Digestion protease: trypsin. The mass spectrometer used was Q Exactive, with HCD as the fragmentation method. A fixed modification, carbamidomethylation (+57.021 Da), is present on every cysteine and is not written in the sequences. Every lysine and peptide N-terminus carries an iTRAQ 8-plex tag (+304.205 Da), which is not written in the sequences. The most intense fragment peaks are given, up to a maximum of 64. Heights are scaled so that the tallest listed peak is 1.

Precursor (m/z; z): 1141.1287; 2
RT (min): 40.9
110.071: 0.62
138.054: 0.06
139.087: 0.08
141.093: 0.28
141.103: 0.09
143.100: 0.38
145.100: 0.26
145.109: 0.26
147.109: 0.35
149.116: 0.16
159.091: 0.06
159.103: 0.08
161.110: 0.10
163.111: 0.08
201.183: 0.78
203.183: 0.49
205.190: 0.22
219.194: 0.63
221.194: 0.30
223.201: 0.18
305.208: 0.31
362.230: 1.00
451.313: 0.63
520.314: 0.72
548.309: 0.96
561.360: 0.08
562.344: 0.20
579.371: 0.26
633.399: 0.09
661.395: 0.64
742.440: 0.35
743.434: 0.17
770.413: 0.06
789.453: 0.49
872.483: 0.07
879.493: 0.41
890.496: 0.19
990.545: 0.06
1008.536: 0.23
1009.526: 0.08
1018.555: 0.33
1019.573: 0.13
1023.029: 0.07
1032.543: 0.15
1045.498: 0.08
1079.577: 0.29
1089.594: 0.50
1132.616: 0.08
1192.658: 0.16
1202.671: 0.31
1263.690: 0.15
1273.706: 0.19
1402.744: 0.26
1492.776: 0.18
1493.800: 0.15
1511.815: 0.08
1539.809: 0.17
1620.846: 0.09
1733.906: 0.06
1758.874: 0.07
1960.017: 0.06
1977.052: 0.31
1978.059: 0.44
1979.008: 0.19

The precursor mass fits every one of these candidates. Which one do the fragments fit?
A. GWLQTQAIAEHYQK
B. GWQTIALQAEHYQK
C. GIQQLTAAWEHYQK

Choice A, GWLQTQAIAEHYQK. b and y ions matched in the spectrum: 21 for A, 14 for B and 10 for C.

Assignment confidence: 0.99
Peak assignments: y1 451.313 | y2 579.371 | y3 742.440 | y4 879.493 | y5 1008.536 | y6 1079.577 | y7 1192.658 | y8 1263.690 | y10 1492.776 | y11 1620.846 | y12 1733.906 | b1 362.230 | b2 548.309 | b3 661.395 | b4 789.453 | b5 890.496 | b6 1018.555 | b7 1089.594 | b8 1202.671 | b9 1273.706 | b10 1402.744 | b11 1539.809 | b11++ 770.413 | y2-H2O 561.360 | y2-NH3 562.344 | b5-H2O 872.483 | a2 520.314 | a3 633.399 | a11 1511.815 | p-NH3++ 1132.616 | H immonium 110.071 | W immonium 159.091 | tag ion 305.208